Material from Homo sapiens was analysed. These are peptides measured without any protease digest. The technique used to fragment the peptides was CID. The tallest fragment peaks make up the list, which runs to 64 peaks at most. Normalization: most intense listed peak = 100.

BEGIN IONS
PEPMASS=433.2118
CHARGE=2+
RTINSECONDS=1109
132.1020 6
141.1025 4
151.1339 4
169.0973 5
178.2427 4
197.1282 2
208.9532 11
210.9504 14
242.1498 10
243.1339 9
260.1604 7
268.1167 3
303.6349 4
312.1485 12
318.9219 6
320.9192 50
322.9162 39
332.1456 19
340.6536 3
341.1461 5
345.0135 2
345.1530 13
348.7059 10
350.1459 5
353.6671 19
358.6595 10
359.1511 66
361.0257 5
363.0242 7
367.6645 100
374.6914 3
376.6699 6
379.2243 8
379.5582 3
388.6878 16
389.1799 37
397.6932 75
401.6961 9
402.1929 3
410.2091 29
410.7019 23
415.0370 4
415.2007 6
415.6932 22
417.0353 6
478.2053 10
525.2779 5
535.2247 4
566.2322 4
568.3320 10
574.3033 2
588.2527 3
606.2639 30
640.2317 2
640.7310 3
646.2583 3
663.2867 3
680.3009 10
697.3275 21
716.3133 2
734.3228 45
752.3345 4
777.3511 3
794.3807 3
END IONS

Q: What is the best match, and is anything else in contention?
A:
* APGDHGAQL (confidence 0.99)

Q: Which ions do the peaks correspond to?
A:
132.1020: y1
141.1025: a2
169.0973: b2
242.1498: y2-H2O
243.1339: y2-NH3
260.1604: y2
268.1167: b6^2
303.6349: b7^2
340.6536: y7-NH3^2
341.1461: b4
358.6595: b8-H2O^2
359.1511: b8-NH3^2
367.6645: b8^2
388.6878: y8-H2O^2
389.1799: y8-NH3^2
397.6932: y8^2
478.2053: b5
525.2779: y5
535.2247: b6
588.2527: b7-H2O
606.2639: b7
680.3009: y7-NH3
697.3275: y7
716.3133: b8-H2O
734.3228: b8
777.3511: y8-NH3
794.3807: y8

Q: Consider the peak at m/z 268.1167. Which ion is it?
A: m/z 268.1167 is b6^2: the first 6 residues (APGDHG), charge 2+.

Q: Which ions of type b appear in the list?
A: b2, b4, b5, b6, b7 and b8.

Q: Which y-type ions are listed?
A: y1, y2, y5, y7 and y8.